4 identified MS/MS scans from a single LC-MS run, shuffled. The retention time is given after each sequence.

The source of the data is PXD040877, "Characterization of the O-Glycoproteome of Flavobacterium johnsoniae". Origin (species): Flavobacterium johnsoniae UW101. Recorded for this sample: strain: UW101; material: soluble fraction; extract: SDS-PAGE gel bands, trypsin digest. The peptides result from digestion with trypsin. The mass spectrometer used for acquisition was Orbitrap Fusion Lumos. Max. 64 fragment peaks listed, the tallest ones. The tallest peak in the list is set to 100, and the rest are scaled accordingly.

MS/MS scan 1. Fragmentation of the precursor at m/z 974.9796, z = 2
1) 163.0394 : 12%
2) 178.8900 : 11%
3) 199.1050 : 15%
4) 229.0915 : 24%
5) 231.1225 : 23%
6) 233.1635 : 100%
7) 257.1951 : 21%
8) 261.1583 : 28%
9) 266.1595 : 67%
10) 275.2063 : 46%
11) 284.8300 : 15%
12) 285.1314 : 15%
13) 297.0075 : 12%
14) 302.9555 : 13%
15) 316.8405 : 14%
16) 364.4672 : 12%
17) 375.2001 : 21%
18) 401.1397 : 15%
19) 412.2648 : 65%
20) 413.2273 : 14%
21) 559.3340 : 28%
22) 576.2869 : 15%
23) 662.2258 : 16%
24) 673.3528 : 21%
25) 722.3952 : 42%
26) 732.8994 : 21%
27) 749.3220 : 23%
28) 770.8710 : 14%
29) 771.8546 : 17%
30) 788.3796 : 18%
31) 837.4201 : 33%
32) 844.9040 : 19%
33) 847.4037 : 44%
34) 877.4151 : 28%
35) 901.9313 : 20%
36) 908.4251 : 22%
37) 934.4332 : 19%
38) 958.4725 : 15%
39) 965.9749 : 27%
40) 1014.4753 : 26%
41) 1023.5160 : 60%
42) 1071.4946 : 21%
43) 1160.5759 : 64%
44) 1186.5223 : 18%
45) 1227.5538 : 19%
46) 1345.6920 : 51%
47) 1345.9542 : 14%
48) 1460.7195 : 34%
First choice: FINNN(deam)GKHSVDYFHKK (prob. 0.99)
Fragment ions:
y2 +KK	275.2063
y3 +H	412.2648
y4 +F	559.3340
y5 +Y	722.3952
y6 +D	837.4201
y8 +SV	1023.5160
y9 +H	1160.5759
y11 +GK	1345.6920
y11++	673.3528
y12 +N(deam)	1460.7195
y14++ +NN	844.9040
b2 +FI	261.1583
b3 +N	375.2001
b15++	901.9313
y2-H2O	257.1951
b8-H2O	908.4251
a2	233.1635
p-H2O++	965.9749
internal-NN	229.0915
internal-KH	266.1595
internal-FH	285.1314
internal-NNN(deam)G	401.1397
internal-FHK	413.2273
internal-YFHK	576.2869
Retention time: 22.0 min

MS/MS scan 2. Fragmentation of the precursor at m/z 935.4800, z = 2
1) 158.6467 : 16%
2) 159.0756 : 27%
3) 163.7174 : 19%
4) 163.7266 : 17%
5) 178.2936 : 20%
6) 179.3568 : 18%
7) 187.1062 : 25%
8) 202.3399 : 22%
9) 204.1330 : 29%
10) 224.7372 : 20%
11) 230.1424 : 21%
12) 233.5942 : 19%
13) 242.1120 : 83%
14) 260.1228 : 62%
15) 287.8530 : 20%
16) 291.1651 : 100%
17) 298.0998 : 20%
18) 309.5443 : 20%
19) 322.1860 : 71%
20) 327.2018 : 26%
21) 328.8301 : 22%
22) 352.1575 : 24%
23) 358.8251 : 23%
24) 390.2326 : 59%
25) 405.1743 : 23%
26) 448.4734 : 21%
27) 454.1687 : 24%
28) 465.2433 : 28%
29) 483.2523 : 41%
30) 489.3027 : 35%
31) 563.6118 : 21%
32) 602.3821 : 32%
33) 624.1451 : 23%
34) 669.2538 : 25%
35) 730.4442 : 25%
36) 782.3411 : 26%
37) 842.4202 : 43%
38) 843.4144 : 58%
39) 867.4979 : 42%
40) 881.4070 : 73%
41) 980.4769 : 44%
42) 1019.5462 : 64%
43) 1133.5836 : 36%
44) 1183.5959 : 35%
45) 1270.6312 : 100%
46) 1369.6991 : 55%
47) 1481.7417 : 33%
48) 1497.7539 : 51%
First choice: SATIGAVSNSDHQLVVSGK (prob. 0.99)
Fragment ions:
y2 +GK	204.1330
y3 +S	291.1651
y4 +V	390.2326
y5 +V	489.3027
y6 +L	602.3821
y7 +Q	730.4442
y8 +H	867.4979
y11 +NSD	1183.5959
y12 +S	1270.6312
y13 +V	1369.6991
y15 +GA	1497.7539
b2 +SA	159.0756
b3 +T	260.1228
y2-NH3	187.1062
b3-H2O	242.1120
b6-H2O	483.2523
internal-NSDH	454.1687
Retention time: 26.6 min

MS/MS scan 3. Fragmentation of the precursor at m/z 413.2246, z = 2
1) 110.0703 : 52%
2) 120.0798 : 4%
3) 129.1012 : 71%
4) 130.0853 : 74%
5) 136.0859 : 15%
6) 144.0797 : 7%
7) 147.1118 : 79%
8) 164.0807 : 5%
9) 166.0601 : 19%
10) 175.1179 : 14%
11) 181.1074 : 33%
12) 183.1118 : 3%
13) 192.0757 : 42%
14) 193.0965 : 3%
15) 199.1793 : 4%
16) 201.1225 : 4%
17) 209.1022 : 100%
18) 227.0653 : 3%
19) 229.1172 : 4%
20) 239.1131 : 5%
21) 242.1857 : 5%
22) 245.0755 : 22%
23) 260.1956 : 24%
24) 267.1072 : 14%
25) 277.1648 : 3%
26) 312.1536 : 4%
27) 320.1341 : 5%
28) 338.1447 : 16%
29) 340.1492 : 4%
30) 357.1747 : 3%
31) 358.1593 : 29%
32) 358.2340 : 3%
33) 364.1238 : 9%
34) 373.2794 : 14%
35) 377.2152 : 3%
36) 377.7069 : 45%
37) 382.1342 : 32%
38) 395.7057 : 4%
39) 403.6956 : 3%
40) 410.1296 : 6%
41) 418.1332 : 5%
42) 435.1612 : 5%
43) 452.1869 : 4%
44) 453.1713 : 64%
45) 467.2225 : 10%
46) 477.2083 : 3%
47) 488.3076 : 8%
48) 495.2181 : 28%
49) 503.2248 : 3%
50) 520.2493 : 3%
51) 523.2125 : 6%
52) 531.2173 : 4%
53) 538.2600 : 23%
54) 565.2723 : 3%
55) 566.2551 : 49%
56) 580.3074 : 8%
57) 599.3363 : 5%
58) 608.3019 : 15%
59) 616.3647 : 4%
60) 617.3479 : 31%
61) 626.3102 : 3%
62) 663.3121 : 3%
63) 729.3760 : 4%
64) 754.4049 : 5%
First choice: AHEN(deam)LLK (prob. 0.99)
Fragment ions:
y1 +K	147.1118
y2 +L	260.1956
y3 +L	373.2794
y4 +N(deam)	488.3076
y5 +E	617.3479
y6 +H	754.4049
y6++	377.7069
b2 +AH	209.1022
b3 +E	338.1447
b4 +N(deam)	453.1713
b5 +L	566.2551
y1-H2O	129.1012
y1-NH3	130.0853
y2-H2O	242.1857
y5-H2O	599.3363
b3-H2O	320.1341
b4-H2O	435.1612
a2	181.1074
a5	538.2600
internal-N(deam)L-CO	201.1225
internal-EN(deam)-H2O	227.0653
internal-N(deam)L	229.1172
internal-HE-CO	239.1131
internal-EN(deam)	245.0755
internal-HE	267.1072
internal-EN(deam)L-H2O	340.1492
internal-EN(deam)L	358.1593
internal-HEN(deam)-H2O	364.1238
internal-HEN(deam)	382.1342
internal-HEN(deam)L	495.2181
imm(H)	110.0703
Retention time: 21.0 min

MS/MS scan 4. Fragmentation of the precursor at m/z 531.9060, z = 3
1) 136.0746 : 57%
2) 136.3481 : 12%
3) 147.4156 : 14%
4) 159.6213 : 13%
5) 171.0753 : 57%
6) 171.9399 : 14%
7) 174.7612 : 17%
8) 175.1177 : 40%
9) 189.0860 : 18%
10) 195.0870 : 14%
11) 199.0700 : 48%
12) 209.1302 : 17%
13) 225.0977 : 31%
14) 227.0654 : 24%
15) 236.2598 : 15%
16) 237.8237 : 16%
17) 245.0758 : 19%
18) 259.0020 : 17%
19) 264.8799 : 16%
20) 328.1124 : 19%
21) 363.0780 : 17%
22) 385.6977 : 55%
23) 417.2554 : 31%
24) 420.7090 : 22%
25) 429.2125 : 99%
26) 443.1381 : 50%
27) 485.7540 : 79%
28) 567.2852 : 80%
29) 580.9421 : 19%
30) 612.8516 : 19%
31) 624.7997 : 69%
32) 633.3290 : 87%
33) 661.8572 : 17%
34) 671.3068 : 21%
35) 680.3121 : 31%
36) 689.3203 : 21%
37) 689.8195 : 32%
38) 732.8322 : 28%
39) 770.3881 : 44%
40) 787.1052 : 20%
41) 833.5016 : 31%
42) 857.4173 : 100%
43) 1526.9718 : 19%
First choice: ESEDYISHTDNKR (prob. 0.99)
Fragment ions:
y1 +R	175.1177
y3 +NK	417.2554
y3++	209.1302
y5 +TD	633.3290
y6 +H	770.3881
y6++	385.6977
y7 +S	857.4173
y7++	429.2125
y8++ +I	485.7540
y9++ +Y	567.2852
y10++ +D	624.7997
y11++ +E	689.3203
y12++ +S	732.8322
y11-H2O++	680.3121
b2-H2O	199.0700
b3-H2O	328.1124
b4-H2O	443.1381
a2	189.0860
internal-SH	225.0977
internal-ED-H2O	227.0654
internal-ED	245.0758
imm(Y)	136.0746
y11++ M+1	689.8195
Retention time: 18.7 min